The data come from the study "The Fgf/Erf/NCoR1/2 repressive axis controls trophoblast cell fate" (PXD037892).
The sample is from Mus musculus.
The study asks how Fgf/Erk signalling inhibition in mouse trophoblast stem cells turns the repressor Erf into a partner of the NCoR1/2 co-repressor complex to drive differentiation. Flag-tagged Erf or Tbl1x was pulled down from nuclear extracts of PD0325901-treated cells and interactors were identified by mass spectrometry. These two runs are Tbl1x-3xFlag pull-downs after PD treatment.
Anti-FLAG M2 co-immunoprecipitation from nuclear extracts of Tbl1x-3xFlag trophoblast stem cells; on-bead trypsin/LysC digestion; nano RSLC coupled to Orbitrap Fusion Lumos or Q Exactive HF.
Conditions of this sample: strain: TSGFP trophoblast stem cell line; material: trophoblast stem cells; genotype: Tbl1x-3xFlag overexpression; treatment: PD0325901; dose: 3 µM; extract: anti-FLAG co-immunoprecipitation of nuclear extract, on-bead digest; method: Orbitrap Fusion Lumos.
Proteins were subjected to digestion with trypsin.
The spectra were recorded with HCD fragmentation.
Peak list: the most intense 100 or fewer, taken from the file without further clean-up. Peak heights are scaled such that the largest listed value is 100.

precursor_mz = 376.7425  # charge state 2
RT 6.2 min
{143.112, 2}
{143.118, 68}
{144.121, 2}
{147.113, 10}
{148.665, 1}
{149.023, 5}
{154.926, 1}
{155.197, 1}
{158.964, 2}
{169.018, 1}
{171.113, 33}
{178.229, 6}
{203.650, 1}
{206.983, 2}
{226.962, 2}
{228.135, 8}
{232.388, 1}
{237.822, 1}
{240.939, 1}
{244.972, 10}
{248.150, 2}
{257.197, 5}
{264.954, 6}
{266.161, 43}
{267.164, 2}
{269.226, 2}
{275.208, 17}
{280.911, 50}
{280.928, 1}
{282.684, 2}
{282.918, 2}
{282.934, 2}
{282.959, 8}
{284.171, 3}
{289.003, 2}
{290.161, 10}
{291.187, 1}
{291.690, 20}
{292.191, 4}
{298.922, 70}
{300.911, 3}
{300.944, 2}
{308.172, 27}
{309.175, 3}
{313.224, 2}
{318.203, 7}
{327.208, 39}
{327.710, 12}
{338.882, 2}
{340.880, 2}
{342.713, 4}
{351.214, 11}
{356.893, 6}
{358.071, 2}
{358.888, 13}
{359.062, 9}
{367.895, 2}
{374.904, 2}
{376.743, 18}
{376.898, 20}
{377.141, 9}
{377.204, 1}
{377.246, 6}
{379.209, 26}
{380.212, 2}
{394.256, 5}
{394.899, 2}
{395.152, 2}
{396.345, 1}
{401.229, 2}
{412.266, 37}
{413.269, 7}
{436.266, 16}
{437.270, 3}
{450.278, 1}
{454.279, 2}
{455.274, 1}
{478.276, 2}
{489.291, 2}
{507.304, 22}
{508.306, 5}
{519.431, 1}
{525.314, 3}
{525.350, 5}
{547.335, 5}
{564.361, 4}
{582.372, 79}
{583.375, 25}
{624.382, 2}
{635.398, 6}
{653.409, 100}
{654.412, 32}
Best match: VAGIHKK
Probability: 99%
Alternatives: -
Theoretical neutral mass: 751.4705 Da
Precursor mass error: -0.0 ppm
Bond coverage: 6 of 6
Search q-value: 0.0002
Source protein: Large ribosomal subunit protein eL13 (Rpl13, P47963)
Order taken from the database: none
Fragment annotation:
y(1): 147.11
y(2): 275.21
y(3): 412.27
y(4): 525.35
y(5): 582.37
y(5)²⁺: 291.69
y(6): 653.41
y(6)²⁺: 327.21
b(2): 171.11
b(3): 228.14
b(5): 478.28
y(2)-H2O: 257.20
y(3)-H2O: 394.26
a(2): 143.12
precursor²⁺: 376.74
internal-HK: 266.16
internal-GIH: 308.17
internal-AGIH: 379.21
internal-GIHK: 436.27
a(2) M+1: 144.12
internal-HK M+1: 267.16
y(5)²⁺ M+1: 292.19
internal-GIH M+1: 309.18
y(6)²⁺ M+1: 327.71
internal-AGIH M+1: 380.21
y(3) M+1: 413.27
internal-GIHK M+1: 437.27
y(5) M+1: 583.38
y(6) M+1: 654.41